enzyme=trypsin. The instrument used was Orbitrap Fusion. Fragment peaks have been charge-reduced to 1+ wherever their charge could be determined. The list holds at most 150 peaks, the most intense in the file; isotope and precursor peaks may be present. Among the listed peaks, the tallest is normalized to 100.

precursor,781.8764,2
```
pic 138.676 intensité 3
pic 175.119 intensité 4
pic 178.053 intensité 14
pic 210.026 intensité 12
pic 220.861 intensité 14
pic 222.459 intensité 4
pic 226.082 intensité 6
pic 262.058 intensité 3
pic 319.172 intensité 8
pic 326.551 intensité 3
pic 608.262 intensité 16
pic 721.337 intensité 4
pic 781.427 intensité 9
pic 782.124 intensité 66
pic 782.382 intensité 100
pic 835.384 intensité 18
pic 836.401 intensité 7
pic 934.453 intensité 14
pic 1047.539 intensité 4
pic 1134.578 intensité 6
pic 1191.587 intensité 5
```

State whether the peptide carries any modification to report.
No reportable modification.

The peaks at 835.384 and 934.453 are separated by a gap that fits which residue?
The step is 99.069; valine (V) has residue mass 99.068 and matches it.

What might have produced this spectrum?
ENQGSIVNISSDSGR (prob. 99%)

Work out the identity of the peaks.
[(175.119, "y1"), (226.082, "b2-H2O"), (319.172, "y3"), (608.262, "y6"), (721.337, "y7"), (835.384, "y8"), (934.453, "y9"), (1047.539, "y10"), (1134.578, "y11"), (1191.587, "y12")]

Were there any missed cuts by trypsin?
None were missed.

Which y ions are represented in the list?
y1, y3, y6, y7, y8, y9, y10, y11 and y12.

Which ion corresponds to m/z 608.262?
What appears at m/z 608.262 is y6, namely the last 6 residues (SSDSGR), charge 1+.